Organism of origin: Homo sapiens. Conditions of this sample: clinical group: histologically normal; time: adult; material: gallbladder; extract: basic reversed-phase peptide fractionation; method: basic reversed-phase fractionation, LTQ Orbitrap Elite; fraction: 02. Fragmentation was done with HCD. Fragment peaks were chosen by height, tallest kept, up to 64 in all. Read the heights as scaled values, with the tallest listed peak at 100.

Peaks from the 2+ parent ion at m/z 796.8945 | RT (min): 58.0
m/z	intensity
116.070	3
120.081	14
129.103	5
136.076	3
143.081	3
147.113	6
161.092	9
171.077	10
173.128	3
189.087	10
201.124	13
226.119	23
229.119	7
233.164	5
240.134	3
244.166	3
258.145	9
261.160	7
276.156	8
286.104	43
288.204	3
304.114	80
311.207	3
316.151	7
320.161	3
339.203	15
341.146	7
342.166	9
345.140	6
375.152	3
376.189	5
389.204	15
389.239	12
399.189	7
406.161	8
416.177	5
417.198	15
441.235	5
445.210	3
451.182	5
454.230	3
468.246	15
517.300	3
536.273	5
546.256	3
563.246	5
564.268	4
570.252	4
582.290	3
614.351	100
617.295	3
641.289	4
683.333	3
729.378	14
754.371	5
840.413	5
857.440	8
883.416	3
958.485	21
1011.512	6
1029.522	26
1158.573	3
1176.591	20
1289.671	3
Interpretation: TSDLFATQDPQIEK (0.99)
Chemical formula: C69H109N17O26
Precursor error: +0.9 ppm
Explained intensity: 88%
Organism: Homo sapiens
Observed mass: 1591.774 Da
Fragment assignments:
ion	m/z
F immonium	120.08
y1-H2O	129.10
y1	147.11
a2	161.09
b2-H2O	171.08
b2	189.09
int(DL-CO)	201.12
int(PQ)	226.12
int(DL)	229.12
int(LF-CO)	233.16
y2-H2O	258.15
int(LF)	261.16
y2	276.16
b3-H2O	286.10
b3	304.11
int(SDL)	316.15
int(FAT)	320.16
int(PQI)	339.20
int(QDP)	341.15
int(TQD)	345.14
int(DLF)	376.19
a4	389.20
y3	389.24
b4-H2O	399.19
int(ATQD)	416.18
b4	417.20
int(DPQI)	454.23
int(PQIE)	468.25
y4	517.30
a5	536.27
b5-H2O	546.26
b5	564.27
y5	614.35
b6-H2O	617.30
y6	729.38
y7-NH3	840.41
y7	857.44
y8	958.49
y9-H2O	1011.51
y9	1029.52
y10-H2O	1158.57
y10	1176.59
y11	1289.67